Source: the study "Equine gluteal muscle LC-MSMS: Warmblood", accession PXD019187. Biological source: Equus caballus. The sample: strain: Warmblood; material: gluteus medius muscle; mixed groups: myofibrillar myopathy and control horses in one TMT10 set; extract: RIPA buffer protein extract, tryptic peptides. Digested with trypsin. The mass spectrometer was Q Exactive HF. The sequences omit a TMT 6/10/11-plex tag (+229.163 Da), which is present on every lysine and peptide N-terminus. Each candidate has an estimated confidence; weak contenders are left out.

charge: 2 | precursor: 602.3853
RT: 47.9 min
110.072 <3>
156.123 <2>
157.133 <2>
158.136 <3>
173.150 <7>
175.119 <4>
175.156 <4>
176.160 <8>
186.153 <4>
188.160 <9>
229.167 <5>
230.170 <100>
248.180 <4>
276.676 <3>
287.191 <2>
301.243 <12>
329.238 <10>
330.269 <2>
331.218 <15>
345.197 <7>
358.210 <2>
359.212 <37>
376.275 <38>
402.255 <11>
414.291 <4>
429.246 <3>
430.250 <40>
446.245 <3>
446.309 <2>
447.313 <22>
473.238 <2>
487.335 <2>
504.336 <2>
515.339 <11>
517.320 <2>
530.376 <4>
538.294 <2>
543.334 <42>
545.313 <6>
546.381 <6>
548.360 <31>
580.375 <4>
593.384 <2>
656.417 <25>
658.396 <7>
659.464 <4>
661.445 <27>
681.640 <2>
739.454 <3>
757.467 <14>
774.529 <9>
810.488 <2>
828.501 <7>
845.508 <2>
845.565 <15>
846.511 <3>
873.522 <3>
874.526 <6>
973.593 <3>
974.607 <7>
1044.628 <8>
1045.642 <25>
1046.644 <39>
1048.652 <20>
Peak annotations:
376.275: y1
447.313: y2
548.360: y3
661.445: y4
774.529: y5
845.565: y6
359.212: b1
430.250: b2
543.334: b3
656.417: b4
757.467: b5
828.501: b6
739.454: b5-H2O
810.488: b6-H2O
402.255: a2
515.339: a3
593.384: p-H2O(2+)
230.170: intact tag
Plausible peptides:
1. EAIITAK: secure, 99%
Calculated monoisotopic mass: 1202.7640 Da | Precursor mass error: -6.6 ppm | Bond coverage: 6 of 6 | Measured neutral mass: 1202.756 Da
Probably co-isolated: DTVIVAK/2 at m/z 602.39, with b2 446.245, b3 545.313, y3 546.381, b4 658.396, y4 659.464